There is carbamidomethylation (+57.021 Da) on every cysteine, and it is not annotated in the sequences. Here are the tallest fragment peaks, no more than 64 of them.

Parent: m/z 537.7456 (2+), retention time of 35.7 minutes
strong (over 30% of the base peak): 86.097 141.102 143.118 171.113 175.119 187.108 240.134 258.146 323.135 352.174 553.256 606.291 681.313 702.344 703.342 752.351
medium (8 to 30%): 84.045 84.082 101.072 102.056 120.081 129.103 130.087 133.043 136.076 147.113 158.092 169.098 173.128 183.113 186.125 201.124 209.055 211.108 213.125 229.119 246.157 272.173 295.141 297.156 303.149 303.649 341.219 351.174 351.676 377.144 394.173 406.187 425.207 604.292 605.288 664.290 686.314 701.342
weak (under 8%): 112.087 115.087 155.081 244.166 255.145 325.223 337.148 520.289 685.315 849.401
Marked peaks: a(1) at 84.045; immonium Q at 101.072; immonium R-NH3 at 112.087; immonium F at 120.081; immonium C(cam) at 133.043; y(1)-NH3 at 158.092; y(1) at 175.119; b(2)-NH3 at 209.055; y(2) at 246.157; a(3) at 295.141; int PAQ at 297.156; b(3) at 323.135; b(4)-NH3 at 377.144; b(4) at 394.173; y(3) at 406.187; y(7)²⁺ at 425.207; y(4) at 553.256; y(5)-NH3 at 664.290; y(5) at 681.313; y(6) at 752.351; y(7) at 849.401
First choice: [Gln->pyro-Glu]-QNPAQFCAR
Chance of being right: 99%
Competing matches: none
Formula: C45H67N15O14S | Calculated mass: 1073.4713 Da | Mass error: +5.0 ppm | Share of listed intensity explained: 32% | Bond coverage: 7 of 8 | Protein: RETREG1-3/ARL6IP-like N-terminal reticulon-homology domain-containing protein (RETREG2, A0ABI7ZYL5) | Position in protein: 181-189 | Protein's organism: Felis catus | Neutral mass: 1073.477 Da | Stretches of unproven order: Q1-N2

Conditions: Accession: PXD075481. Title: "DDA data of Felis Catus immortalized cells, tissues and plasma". Species of origin: Felis catus. Sample conditions: material: brain tissue; health: healthy. The digestion used trypsin. Instrument and fragmentation method: Q Exactive HF, HCD.